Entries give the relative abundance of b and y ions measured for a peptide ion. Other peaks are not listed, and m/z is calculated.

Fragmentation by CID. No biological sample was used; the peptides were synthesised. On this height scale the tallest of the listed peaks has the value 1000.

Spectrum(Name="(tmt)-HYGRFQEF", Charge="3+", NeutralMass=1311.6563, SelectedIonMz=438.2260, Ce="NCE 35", mz=np.array([166.086, 184.118, 265.650, 294.161, 295.129, 367.229, 372.211, 423.187, 445.745, 473.725, 509.775, 574.296, 783.378]), intensity=np.array([200, 30, 20, 20, 10, 200, 70, 190, 20, 70, 520, 1000, 20]), assignment=["y1", "b1^2", "b2^2", "b3^2", "y2", "b1", "b4^2", "y3", "b5^2", "y7^2", "b6^2", "b7^2", "y6"])

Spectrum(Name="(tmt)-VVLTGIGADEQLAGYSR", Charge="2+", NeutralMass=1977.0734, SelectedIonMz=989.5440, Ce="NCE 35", mz=np.array([329.239, 425.214, 428.307, 482.236, 519.746, 541.391, 553.273, 640.318, 642.439, 666.357, 699.460, 775.894, 794.416, 812.544, 869.566, 923.458, 940.603, 1038.485, 1055.630, 1109.522, 1166.544, 1184.672, 1279.628, 1312.731, 1336.649, 1425.815, 1437.697, 1496.852, 1550.781, 1553.874, 1649.849, 1716.937, 1803.969]), intensity=np.array([360, 20, 550, 110, 20, 490, 120, 20, 380, 80, 450, 10, 300, 560, 200, 1000, 190, 170, 670, 170, 830, 170, 180, 90, 590, 100, 560, 120, 400, 40, 450, 30, 70]), assignment=["b1", "y3", "b2", "y4", "y9^2", "b3", "y5", "y12^2", "b4", "y6", "b5", "y15^2", "y7", "b6", "b7", "y8", "b8", "y9", "b9", "y10", "y11", "b10", "y12", "b11", "y13", "b12", "y14", "b13", "y15", "b14", "y16", "b15", "b16"])

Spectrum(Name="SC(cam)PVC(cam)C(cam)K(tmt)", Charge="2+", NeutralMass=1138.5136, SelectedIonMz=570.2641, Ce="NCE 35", mz=np.array([248.070, 376.276, 444.191, 446.733, 526.748, 536.306, 604.222, 696.337, 764.252, 892.458]), intensity=np.array([80, 40, 50, 1000, 20, 50, 30, 120, 10, 260]), assignment=["b2", "y1", "b4", "y5^2", "y6^2", "y2", "b5", "y3", "b6", "y5"])

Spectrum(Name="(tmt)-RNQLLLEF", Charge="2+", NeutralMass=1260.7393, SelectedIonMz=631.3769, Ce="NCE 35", mz=np.array([371.232, 386.271, 427.774, 484.316, 500.314, 548.837, 741.457, 854.541, 967.625, 1096.668]), intensity=np.array([60, 10, 250, 340, 20, 1000, 40, 110, 100, 20]), assignment=["b4^2", "b1", "b5^2", "b6^2", "b2", "b7^2", "b4", "b5", "b6", "b7"])

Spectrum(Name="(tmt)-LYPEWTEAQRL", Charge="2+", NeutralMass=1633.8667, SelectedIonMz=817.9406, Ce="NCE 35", mz=np.array([343.254, 416.262, 452.238, 487.299, 506.318, 603.370, 616.341, 646.817, 717.389, 732.413, 752.393, 903.468, 918.492, 1019.540, 1032.511, 1129.564, 1148.583, 1219.620, 1292.627, 1347.678]), intensity=np.array([400, 10, 10, 230, 580, 10, 40, 20, 70, 300, 350, 280, 90, 70, 40, 1000, 240, 70, 420, 40]), assignment=["b1", "y3", "y7^2", "y4", "b2", "b3", "y5", "y10^2", "y6", "b4", "b10^2", "y7", "b5", "b6", "y8", "y9", "b7", "b8", "y10", "b9"])

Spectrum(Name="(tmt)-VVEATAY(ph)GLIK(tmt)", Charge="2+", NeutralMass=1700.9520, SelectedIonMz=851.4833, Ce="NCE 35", mz=np.array([329.239, 376.276, 428.307, 487.270, 489.360, 537.794, 557.350, 573.312, 602.444, 628.387, 637.833, 659.465, 687.368, 729.434, 800.472, 902.495, 973.532, 1043.501, 1074.580, 1100.523, 1145.617, 1213.607, 1274.660, 1326.691, 1373.728]), intensity=np.array([350, 1000, 150, 20, 300, 20, 390, 10, 110, 420, 40, 160, 70, 170, 160, 140, 130, 90, 190, 50, 190, 140, 50, 300, 150]), assignment=["b1", "y1", "b2", "y6^2", "y2", "y7^2", "b3", "y8^2", "y3", "b4", "y9^2", "y4", "y10^2", "b5", "b6", "y5", "y6", "b7", "y7", "b8", "y8", "b9", "y9", "b10", "y10"])

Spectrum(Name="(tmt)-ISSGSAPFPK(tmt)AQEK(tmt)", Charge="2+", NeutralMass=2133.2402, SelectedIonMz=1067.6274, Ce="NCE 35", mz=np.array([343.254, 376.276, 430.286, 505.318, 517.318, 574.340, 633.377, 653.400, 661.372, 701.927, 704.414, 715.924, 732.409, 737.445, 751.443, 780.961, 809.472, 815.472, 829.462, 852.988, 879.993, 896.504, 976.530, 1158.725, 1305.793, 1402.846, 1430.841, 1473.883, 1501.878, 1560.915, 1617.937, 1629.937, 1704.969, 1758.979, 1792.000]), intensity=np.array([90, 80, 90, 50, 50, 100, 150, 30, 370, 320, 440, 40, 630, 140, 30, 40, 110, 70, 50, 60, 150, 340, 490, 940, 110, 1000, 190, 270, 90, 100, 110, 50, 80, 140, 270]), assignment=["b1", "y1", "b2", "y2", "b3", "b4", "y3", "y7^2", "b5", "y8^2", "y4", "b10^2", "b6", "y9^2", "b11^2", "y10^2", "y11^2", "b12^2", "b7", "y12^2", "b13^2", "y13^2", "b8", "y6", "y7", "y8", "b10", "y9", "b11", "y10", "y11", "b12", "y12", "b13", "y13"])

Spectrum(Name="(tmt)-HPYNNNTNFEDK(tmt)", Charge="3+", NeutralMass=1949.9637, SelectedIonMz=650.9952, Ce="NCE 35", mz=np.array([314.176, 367.229, 371.198, 376.276, 384.210, 428.219, 441.232, 464.282, 485.241, 491.303, 535.764, 548.777, 592.786, 605.799, 620.345, 627.345, 662.820, 666.320, 730.841, 741.388, 744.352, 767.414, 788.355, 792.878, 855.431, 881.457, 969.474, 982.504, 1070.522, 1096.547, 1184.565, 1210.590]), intensity=np.array([20, 410, 50, 380, 50, 200, 40, 10, 480, 800, 280, 30, 490, 50, 990, 230, 40, 1000, 390, 150, 10, 680, 280, 330, 120, 460, 110, 100, 70, 20, 30, 10]), assignment=["b3^2", "b1", "b4^2", "y1", "y4^2", "b5^2", "y5^2", "b2", "b6^2", "y2", "b7^2", "y7^2", "b8^2", "y8^2", "y3", "b3", "y9^2", "b9^2", "b10^2", "b4", "y10^2", "y4", "b11^2", "y11^2", "b5", "y5", "b6", "y6", "b7", "y7", "b8", "y8"])